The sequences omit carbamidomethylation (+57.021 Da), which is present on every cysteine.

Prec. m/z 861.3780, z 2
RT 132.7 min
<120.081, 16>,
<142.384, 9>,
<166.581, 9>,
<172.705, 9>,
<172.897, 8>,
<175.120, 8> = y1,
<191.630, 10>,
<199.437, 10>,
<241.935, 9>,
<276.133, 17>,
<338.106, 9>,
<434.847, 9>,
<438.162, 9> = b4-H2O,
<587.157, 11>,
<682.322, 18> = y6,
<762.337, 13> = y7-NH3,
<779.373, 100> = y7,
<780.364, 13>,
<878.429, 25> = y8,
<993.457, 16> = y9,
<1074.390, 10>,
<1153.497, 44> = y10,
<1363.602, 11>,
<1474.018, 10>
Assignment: EDNPLCDVPGYESAR (90%)
Formula: C71H108N20O28S
Calculated mass: 1720.7363 Da
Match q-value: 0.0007
Protein's organism: Physcomitrium patens
Residues the ladder does not order: E1-L5, G10-A14

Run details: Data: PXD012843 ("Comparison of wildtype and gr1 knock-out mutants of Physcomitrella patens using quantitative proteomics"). Organism of origin: Physcomitrium patens. Conditions of this sample: material: protonema; treatment: high light; time: 1 h; mixed genotypes: wild type background (plastid roGFP2 sensor line) and gr1 knockout. Proteins were digested with trypsin. Spectra were recorded on Q Exactive using HCD fragmentation.